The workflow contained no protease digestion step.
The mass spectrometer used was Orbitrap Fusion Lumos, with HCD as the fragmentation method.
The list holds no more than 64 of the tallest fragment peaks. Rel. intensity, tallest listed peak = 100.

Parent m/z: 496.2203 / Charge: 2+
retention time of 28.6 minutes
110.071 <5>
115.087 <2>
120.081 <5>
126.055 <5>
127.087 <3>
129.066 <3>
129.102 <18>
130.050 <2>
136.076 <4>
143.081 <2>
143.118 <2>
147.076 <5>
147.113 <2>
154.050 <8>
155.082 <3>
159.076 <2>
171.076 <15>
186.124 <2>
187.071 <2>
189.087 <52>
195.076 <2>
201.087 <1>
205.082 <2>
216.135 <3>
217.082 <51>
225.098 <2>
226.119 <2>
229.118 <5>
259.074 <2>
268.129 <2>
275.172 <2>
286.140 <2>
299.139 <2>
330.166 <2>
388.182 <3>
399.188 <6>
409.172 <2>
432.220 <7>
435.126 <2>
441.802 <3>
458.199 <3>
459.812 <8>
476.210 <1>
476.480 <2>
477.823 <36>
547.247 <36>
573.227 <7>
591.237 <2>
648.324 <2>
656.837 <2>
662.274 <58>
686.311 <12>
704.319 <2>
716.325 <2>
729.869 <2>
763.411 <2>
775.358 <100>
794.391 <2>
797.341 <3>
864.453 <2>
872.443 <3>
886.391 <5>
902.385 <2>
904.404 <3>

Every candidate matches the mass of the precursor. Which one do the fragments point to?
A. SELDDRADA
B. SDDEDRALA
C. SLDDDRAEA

Candidate A.

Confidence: 99%
Explained peaks: y2+ 205.082; y4+ 432.220; y5+ 547.247; y6+ 662.274; y7+ 775.358; y7++ 388.182; y8+ 904.404; b2+ 217.082; b3+ 330.166; b6+ 716.325; b8+ 902.385; y2-H2O+ 187.071; y8-H2O+ 886.391; a2+ 189.087; internal-LD 229.118; internal-DDRA 458.199